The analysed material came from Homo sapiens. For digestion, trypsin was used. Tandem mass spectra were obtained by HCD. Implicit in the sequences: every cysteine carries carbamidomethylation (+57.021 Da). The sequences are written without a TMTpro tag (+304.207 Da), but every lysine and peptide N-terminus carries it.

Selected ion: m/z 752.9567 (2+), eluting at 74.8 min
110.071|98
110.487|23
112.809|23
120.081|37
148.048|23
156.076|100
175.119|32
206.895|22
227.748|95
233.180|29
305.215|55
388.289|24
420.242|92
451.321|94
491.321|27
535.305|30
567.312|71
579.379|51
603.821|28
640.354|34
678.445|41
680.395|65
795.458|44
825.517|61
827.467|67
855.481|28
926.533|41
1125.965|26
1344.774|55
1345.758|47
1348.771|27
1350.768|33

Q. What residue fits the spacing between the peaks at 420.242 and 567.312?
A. The residue matching the gap of 147.070 is phenylalanine (F), residue mass 147.068.

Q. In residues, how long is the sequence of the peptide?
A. Residue count: 7.

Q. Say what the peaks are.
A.
| m/z | ion |
|---|---|
| 451.32 | y1 |
| 579.38 | y2 |
| 678.45 | y3 |
| 825.52 | y4 |
| 420.24 | b1 |
| 567.31 | b2 |
| 680.40 | b3 |
| 827.47 | b4 |
| 926.53 | b5 |
| 120.08 | imm. F |
| 305.22 | intact tag |

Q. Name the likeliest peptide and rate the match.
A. DFIFVQK
Posterior probability: 99%